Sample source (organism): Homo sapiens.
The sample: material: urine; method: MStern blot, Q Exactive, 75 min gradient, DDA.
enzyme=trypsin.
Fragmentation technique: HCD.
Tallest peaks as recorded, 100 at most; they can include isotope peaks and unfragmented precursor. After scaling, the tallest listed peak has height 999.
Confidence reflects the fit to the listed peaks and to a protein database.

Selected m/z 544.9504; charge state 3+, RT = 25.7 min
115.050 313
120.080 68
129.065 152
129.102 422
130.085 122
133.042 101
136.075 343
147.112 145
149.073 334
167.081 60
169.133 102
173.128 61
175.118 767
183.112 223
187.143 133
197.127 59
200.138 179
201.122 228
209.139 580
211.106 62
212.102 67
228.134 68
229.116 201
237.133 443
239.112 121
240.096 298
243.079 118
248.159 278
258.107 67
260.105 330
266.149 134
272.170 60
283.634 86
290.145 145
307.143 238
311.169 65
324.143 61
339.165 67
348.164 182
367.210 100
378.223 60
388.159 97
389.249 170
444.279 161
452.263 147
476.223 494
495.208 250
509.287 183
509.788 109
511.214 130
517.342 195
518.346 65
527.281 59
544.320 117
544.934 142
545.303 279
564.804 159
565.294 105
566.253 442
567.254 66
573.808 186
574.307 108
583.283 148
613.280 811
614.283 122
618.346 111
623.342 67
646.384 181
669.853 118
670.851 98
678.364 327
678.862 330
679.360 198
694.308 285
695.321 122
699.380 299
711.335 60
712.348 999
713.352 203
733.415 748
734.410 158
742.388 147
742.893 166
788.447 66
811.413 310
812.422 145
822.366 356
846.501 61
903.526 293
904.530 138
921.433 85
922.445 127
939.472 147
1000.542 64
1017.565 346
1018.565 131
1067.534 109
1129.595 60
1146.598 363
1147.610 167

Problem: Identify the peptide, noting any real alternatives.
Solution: MQQVENGLSEKTLR
Confidence: 99%

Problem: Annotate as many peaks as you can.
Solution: y1 +R = 175.118; y3 +TL = 389.249; y4 +K = 517.342; y5 +E = 646.384; y6 +S = 733.415; y6²⁺ = 367.210; y7 +L = 846.501; y8 +G = 903.526; y8²⁺ = 452.263; y9 +N = 1017.565; y9²⁺ = 509.287; y10 +E = 1146.598; y10²⁺ = 573.808; y11²⁺ +V = 623.342; b2 +MQ = 260.105; b3 +Q = 388.159; y9-NH3 = 1000.542; y10-H2O²⁺ = 564.804; y10-NH3²⁺ = 565.294; y12-H2O²⁺ = 678.364; y12-NH3²⁺ = 678.862; y13-H2O²⁺ = 742.388; y13-NH3²⁺ = 742.893; b2-NH3 = 243.079; y9²⁺+i = 509.788; y4+i = 518.346; y10²⁺+i = 574.307; y12-NH3²⁺+i = 679.360; y8+i = 904.530; y9+i = 1018.565; y10+i = 1147.610

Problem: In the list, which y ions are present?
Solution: y1, y3, y4, y5, y6, y7, y8, y9, y10 and y11.

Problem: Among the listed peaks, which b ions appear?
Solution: b2 and b3.